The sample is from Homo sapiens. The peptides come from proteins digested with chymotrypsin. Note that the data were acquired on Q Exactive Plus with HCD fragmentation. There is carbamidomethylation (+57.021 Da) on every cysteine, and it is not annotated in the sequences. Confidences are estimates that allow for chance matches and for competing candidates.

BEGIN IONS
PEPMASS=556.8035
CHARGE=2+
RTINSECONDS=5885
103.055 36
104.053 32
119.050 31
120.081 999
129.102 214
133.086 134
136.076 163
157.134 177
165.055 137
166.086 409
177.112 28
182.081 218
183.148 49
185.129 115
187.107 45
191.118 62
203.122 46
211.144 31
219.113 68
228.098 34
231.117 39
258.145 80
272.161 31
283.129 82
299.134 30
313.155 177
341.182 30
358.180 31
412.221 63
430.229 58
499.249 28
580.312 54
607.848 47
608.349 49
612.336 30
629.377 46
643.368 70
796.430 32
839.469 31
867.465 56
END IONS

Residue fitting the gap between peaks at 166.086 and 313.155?
The spacing comes out at 147.069. That corresponds to phenylalanine (F), residue mass 147.068.

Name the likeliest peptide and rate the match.
1) AISSAISVAFF - 99%

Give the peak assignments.
y1+ at 166.086, y2+ at 313.155, b2+ at 185.129, b3+ at 272.161, b5+ at 430.229, b4-H2O+ at 341.182, b5-H2O+ at 412.221, b7-H2O+ at 612.336, a2+ at 157.134, internal SV at 187.107, internal AF-CO at 191.118, internal AF at 219.113, internal SVA at 258.145, F immonium at 120.081

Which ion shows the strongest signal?
The signal at m/z 120.081 corresponds to F immonium, namely the immonium ion of phenylalanine.

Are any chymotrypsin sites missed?
Uncut after F10; total 1.

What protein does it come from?
Voltage-gated monoatomic cation channel TMEM109 (TMEM109, Q9BVC6), residues 87 to 97.

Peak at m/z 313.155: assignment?
The peak at m/z 313.155 is the ion y2+, which here means the last 2 residues (FF), charge 1+.